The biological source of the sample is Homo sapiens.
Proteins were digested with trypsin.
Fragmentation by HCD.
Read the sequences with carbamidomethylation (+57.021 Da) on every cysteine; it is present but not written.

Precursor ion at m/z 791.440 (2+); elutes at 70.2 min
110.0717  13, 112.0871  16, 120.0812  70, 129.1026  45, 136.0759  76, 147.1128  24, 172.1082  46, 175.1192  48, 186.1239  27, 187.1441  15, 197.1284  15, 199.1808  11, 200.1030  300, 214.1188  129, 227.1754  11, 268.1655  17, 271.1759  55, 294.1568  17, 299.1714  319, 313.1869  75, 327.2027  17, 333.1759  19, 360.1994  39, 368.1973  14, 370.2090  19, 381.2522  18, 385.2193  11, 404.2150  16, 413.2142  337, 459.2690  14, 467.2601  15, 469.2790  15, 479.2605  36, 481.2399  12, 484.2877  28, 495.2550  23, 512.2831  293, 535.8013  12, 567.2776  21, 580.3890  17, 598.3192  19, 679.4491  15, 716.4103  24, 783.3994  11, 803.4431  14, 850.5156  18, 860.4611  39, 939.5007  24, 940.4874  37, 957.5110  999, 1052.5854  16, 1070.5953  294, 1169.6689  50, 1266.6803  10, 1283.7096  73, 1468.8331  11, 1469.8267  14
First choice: [Carbamyl]-GVVNVLPGSGSLVGQR - near certain
Molecular formula: C67H116N22O22
Monoisotopic mass: 1580.8635 Da
Cleavages seen: 11 of 15
Protein match: Cytosolic 10-formyltetrahydrofolate dehydrogenase (ALDH1L1, O75891)
Taxon: Homo sapiens
Measured neutral mass: 1580.865 Da
Interpreted peaks:
112.0871 R-NH3 immonium
172.1082 a2
175.1192 y1
186.1239 VN-CO internal
200.1030 b2
214.1188 VN internal
268.1655 LPG internal
271.1759 a3
299.1714 b3
313.1869 VVN internal
327.2027 NVL internal
360.1994 y3
385.2193 a4
413.2142 b4
459.2690 y4
479.2605 y10++
484.2877 a5
495.2550 b5-NH3
512.2831 b5
535.8013 y11++
716.4103 y7
803.4431 y8
860.4611 y9
939.5007 y10-H2O
940.4874 y10-NH3
957.5110 y10
1052.5854 y11-H2O
1070.5953 y11
1169.6689 y12
1266.6803 y13-NH3
1283.7096 y13